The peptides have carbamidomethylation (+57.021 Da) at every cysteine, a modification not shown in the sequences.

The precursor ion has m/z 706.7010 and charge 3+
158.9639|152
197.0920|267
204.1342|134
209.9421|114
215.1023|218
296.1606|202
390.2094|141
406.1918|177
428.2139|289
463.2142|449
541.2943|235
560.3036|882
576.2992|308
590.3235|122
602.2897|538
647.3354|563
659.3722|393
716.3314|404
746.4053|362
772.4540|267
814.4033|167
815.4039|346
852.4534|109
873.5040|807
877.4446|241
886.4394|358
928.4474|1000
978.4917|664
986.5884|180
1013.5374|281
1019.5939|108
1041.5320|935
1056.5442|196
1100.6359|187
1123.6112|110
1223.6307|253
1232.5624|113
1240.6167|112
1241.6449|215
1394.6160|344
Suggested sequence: LSSRPDSANLVTMVALGSDGK
Confidence in the match: high, 99%
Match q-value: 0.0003
Protein match: Copper resistance protein CopC/CopD (NVIE_014310, A0A060HR63)
Species: Nitrososphaera viennensis
Assignments: [(204.1342, "y2"), (406.1918, "y4"), (463.2142, "y5"), (576.2992, "y6"), (647.3354, "y7"), (746.4053, "y8"), (814.4033, "b8"), (877.4446, "y9"), (928.4474, "b9"), (978.4917, "y10"), (1013.5374, "a10"), (1041.5320, "b10"), (1223.6307, "b12-18"), (1241.6449, "b12")]

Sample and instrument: Sample species: Nitrososphaera viennensis EN76. Sample conditions: strain: EN76; material: membrane fraction; medium: freshwater medium with ammonium chloride and pyruvate; setting: continuous bioreactor culture; extract: n-dodecyl-beta-D-maltoside solubilised membrane proteins, gel bands. Protein digestion was performed with trypsin. MS used: Q Exactive HF. The peak lists were processed by MaxQuant, which moves fragments of known charge to their 1+ m/z.